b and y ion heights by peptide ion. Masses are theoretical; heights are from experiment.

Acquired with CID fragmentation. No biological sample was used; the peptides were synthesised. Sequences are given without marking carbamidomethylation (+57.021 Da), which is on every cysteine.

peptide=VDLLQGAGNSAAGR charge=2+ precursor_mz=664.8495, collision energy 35
215.103 1 b2
232.140 7 y2
303.178 8 y3
328.187 21 b3
374.215 7 y4
441.271 16 b4
444.718 5 y10^2
461.247 12 y5
501.260 9 y11^2
557.802 16 y12^2
569.329 30 b5
575.290 9 y6
615.315 4 y13^2
626.351 6 b6
632.311 52 y7
697.388 16 b7
703.348 17 y8
754.409 5 b8
760.370 100 y9
868.452 5 b9
888.428 58 y10
955.484 4 b10
1001.512 9 y11
1026.521 5 b11
1097.559 9 b12
1154.580 2 b13

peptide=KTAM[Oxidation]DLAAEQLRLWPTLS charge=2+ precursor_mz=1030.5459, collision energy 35
417.234 42 y4
563.249 17 b5
594.800 3 b11^2
603.314 22 y5
672.851 6 b12^2
676.333 11 b6
729.393 11 b13^2
747.371 14 b7
806.938 3 y14^2
818.408 14 b8
822.432 92 b14^2
870.959 14 b15^2
872.499 31 y7
880.456 8 y15^2
921.483 31 b16^2
947.450 22 b9
966.498 8 y17^2
978.025 100 b17^2
985.583 22 y8
1075.509 3 b10
1113.641 31 y9
1188.593 17 b11
1242.684 31 y10
1313.721 50 y11
1344.694 17 b12
1384.758 44 y12
1457.778 19 b13
1497.842 47 y13
1612.869 8 y14
1643.857 75 b14
1759.905 3 y15
1830.942 6 y16

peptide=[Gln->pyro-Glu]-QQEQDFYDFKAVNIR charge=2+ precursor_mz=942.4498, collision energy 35
288.203 2 y2
369.140 7 b3
402.246 18 y3
424.261 2 y7^2
481.775 2 y8^2
497.199 7 b4
501.314 20 y4
563.306 3 y9^2
572.352 49 y5
612.226 69 b5
636.840 30 y10^2
694.354 8 y11^2
700.446 30 y6
741.830 4 b12^2
758.383 7 y12^2
759.294 30 b6
798.852 2 b13^2
822.904 7 y13^2
847.515 100 y7
922.358 7 b7
962.542 43 y8
1037.385 2 b8
1125.605 46 y9
1184.453 2 b9
1272.674 31 y10
1383.585 9 b11
1387.700 12 y11
1482.654 10 b12
1515.759 1 y12
1596.697 3 b13
1709.781 1 b14